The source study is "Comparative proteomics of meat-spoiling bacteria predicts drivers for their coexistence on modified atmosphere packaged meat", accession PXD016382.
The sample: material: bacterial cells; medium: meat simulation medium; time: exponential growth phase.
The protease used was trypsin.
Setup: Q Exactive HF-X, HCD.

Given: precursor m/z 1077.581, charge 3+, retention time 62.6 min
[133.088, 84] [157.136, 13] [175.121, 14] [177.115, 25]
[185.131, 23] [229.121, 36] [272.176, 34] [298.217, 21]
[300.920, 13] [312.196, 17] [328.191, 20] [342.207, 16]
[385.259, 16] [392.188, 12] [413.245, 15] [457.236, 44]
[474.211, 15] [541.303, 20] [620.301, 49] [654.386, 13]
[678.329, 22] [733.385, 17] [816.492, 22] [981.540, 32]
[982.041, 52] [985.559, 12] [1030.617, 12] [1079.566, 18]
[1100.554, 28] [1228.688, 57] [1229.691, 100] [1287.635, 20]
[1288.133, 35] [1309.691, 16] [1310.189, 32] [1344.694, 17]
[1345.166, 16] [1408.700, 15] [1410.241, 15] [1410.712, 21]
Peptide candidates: none found